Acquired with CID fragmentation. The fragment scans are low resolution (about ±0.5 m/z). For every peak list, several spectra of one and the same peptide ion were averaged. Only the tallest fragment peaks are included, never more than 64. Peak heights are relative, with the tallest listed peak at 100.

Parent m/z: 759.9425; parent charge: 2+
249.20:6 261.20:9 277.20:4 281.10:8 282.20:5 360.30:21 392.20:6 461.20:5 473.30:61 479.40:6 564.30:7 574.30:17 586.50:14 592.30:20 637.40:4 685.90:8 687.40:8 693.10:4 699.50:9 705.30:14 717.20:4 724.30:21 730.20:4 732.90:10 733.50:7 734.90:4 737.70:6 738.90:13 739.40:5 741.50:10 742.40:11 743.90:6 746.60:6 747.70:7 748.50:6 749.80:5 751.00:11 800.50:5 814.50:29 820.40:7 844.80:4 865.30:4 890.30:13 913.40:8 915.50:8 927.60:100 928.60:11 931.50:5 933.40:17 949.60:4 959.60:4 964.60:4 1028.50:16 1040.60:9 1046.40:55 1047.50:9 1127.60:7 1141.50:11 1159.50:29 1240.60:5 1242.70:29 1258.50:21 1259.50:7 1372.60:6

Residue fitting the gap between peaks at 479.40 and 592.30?
A gap of 112.90 fits leucine or isoleucine (L/I), residue mass 113.08.

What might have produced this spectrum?
YIDSIIDLLIVNK
ID confidence: 99%
Other candidates: none close

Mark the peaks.
261.20: y2, 360.30: y3, 473.30: y4, 586.50: y5, 699.50: y6, 814.50: y7, 927.60: y8, 1040.60: y9, 1127.60: y10, 1242.70: y11, 277.20: b2, 392.20: b3, 479.40: b4, 592.30: b5, 705.30: b6, 820.40: b7, 933.40: b8, 1046.40: b9, 1159.50: b10, 1258.50: b11, 1372.60: b12, 461.20: b4-H2O, 574.30: b5-H2O, 687.40: b6-H2O, 915.50: b8-H2O, 1028.50: b9-H2O, 1141.50: b10-H2O, 1240.60: b11-H2O, 249.20: a2, 751.00: p-H2O++, 928.60: y8 isotope, 1047.50: b9 isotope, 1259.50: b11 isotope

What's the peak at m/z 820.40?
That peak, m/z 820.40, is b7: the first 7 residues (YIDSIID), charge 1+.

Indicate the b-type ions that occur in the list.
b2, b3, b4, b5, b6, b7, b8, b9, b10, b11 and b12.

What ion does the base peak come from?
The ion y8 accounts for m/z 927.60: the last 8 residues (IDLLIVNK), charge 1+.